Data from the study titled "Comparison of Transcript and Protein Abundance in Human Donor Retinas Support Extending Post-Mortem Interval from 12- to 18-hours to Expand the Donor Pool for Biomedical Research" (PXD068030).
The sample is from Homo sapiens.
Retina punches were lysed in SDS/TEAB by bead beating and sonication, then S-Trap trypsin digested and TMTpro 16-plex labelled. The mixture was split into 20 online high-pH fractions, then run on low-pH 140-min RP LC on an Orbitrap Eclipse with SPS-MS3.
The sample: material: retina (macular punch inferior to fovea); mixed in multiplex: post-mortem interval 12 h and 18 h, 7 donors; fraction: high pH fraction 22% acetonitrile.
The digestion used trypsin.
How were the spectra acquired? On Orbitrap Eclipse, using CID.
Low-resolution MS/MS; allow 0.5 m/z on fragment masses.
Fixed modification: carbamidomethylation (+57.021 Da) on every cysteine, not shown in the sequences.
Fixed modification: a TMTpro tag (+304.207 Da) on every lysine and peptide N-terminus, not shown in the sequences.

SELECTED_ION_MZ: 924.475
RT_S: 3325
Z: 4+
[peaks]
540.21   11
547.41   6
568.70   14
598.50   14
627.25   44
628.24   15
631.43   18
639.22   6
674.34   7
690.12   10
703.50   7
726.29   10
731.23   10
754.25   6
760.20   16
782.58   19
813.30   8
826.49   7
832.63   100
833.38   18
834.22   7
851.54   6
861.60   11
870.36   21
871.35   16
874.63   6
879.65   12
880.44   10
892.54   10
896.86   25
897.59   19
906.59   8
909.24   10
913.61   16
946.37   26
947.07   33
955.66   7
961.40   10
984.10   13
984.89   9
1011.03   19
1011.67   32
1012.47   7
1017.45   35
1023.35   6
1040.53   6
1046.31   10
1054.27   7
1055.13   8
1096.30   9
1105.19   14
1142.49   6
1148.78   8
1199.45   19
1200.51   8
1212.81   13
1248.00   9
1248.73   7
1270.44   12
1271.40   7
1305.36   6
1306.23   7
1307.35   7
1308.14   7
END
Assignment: KAEGVALTN(+0.98)ATGAVESTSQAGDR(+0.98)GSVSSYDR, moderate or KAEGVALTNATGAVESTSQ(+0.98)AGDR(+0.98)GSVSSYDR, very low
The fragments leave the site open.
Labelled peaks (first sequence): 540.21 y4; 547.41 b5^2; 627.25 y5; 628.24 y5 iso1; 690.12 b8^2; 726.29 y6; 813.30 y7; 870.36 y8; 897.59 b13^2; 947.07 b14^2; 1011.67 b15^2; 1055.13 b16^2; 1142.49 y10; 1199.45 y11; 1200.51 y11 iso1; 1248.73 b20^2; 1270.44 y12; 1271.40 y12 iso1